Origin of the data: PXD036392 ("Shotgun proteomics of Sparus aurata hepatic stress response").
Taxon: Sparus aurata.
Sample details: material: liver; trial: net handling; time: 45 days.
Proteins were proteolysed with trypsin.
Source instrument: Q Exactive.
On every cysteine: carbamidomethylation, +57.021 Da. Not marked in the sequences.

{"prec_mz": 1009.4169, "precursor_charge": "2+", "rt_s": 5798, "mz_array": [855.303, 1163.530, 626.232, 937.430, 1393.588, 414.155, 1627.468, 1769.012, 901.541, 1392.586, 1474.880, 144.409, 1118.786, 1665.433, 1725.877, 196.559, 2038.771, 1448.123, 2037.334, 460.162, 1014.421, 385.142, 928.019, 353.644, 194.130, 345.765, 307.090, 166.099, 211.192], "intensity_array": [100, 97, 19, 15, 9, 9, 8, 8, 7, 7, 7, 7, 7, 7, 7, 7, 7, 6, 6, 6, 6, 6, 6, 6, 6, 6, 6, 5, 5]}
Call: CRN(-nh3)PDNDPEGPWCYVR (very weak, 35%)
Neutral mass: 2016.819 Da
Fragment annotation: b7 = 855.303, y9 = 1163.530, b5 = 626.232, y7 = 937.430, y11 isotope = 1393.588, b3 = 414.155, y11 = 1392.586